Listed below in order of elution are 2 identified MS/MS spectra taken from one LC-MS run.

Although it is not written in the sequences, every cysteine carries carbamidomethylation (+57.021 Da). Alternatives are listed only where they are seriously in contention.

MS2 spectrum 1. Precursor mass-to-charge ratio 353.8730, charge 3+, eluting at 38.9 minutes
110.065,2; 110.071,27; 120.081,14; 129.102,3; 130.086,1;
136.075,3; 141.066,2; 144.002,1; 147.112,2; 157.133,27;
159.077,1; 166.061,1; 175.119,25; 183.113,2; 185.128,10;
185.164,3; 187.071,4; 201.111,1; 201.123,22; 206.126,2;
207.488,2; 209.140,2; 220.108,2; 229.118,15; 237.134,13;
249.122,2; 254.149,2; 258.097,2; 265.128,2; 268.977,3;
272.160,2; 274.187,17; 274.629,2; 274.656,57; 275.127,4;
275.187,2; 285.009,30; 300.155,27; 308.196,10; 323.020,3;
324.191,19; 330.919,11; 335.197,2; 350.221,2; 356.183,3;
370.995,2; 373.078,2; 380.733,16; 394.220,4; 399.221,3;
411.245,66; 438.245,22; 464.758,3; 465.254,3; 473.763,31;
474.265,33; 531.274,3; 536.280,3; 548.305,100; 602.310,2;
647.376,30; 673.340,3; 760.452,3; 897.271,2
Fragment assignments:
y1: 175.119
y2: 274.187
y3: 411.245
y3++: 206.126
y4: 548.305
y4++: 274.656
y5: 647.376
y5++: 324.191
y6: 760.452
y6++: 380.733
y7++: 438.245
y8++: 473.763
b2: 185.128
b3: 300.155
y3-NH3: 394.220
y4-NH3: 531.274
y8-H2O++: 464.758
y8-NH3++: 465.254
a2: 157.133
a3: 272.160
internal AD-CO: 159.077
internal AD: 187.071
internal DL-CO: 201.123
internal VH-CO: 209.140
internal DL: 229.118
internal VH: 237.134
internal HH: 275.127
internal LVH: 350.221
internal ADLV: 399.221
immonium H: 110.071
y8++ isotope: 474.265
Top candidate: LADLVHHVR
Est. probability: 0.99
Explained intensity: 82%
Cleavages seen: 8 of 8
Source protein: Transformation/transcription domain-associated protein (TRRAP, Q9Y4A5)

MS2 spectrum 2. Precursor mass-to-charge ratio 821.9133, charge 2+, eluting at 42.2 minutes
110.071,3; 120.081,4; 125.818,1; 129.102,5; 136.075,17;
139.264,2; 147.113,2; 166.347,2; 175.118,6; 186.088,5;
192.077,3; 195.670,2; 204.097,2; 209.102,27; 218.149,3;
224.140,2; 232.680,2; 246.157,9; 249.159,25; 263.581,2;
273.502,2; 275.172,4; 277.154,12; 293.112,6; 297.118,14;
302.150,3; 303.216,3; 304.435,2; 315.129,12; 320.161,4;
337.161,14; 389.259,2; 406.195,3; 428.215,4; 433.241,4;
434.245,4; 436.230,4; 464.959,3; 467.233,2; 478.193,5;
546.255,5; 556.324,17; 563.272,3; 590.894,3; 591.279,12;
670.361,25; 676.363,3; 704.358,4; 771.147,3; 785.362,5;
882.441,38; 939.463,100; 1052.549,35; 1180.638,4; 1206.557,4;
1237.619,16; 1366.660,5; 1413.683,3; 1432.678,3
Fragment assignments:
y1: 175.118
y2: 246.157
y5: 556.324
y6: 670.361
y8: 882.441
y9: 939.463
y10: 1052.549
y12: 1237.619
y13: 1366.660
b2: 277.154
b3: 406.195
b5: 591.279
b6: 704.358
a2: 249.159
a6: 676.363
internal GQ: 186.088
internal YE: 293.112
internal EGQ-H2O: 297.118
internal EGQ: 315.129
internal EGQL: 428.215
internal YEGQ: 478.193
immonium Y: 136.075
Top candidate: IYEGQLGPDNPNVAR
Est. probability: 0.99
Explained intensity: 72%
Cleavages seen: 9 of 14
Source protein: Kinesin light chain 4 (KLC4, Q9NSK0)

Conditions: Source organism: Homo sapiens. Frag. method: HCD.